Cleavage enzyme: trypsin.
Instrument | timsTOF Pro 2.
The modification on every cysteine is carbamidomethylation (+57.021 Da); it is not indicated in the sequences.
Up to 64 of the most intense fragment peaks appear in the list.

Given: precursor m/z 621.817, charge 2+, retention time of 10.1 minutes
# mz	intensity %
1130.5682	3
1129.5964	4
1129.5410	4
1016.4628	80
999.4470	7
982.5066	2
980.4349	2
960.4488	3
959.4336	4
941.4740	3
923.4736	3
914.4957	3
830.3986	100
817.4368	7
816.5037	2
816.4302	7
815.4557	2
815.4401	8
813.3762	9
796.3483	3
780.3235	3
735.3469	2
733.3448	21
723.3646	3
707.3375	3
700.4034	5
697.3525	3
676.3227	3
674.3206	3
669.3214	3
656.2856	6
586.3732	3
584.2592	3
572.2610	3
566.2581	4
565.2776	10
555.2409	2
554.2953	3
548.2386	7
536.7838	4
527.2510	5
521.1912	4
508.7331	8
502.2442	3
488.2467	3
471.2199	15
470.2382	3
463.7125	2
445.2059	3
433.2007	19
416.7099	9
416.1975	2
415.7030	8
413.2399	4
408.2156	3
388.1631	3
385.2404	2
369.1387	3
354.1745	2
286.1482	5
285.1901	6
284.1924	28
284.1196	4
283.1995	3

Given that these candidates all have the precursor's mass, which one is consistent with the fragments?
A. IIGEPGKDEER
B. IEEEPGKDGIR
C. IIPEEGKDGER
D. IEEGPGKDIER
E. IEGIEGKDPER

Select A (IIGEPGKDEER). Matched b and y ion counts: 14 for A, 2 for B, 5 for C, 3 for D and 6 for E.

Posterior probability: 0.99
Ion assignments: 830.40 y7, 1016.46 y9, 284.19 b3, 733.34 y6, 433.20 y3, 471.22 y8-H2O²⁺, 565.28 y10²⁺, 813.38 y7-NH3, 415.70 y7²⁺, 508.73 y9²⁺, 548.24 y4, 999.45 y9-NH3, 656.29 PGKDEE internal, 286.15 y2-H2O, 1129.54 y10, 413.24 b4, 959.43 y8, 676.32 y5, 470.24 b9²⁺, 385.24 a4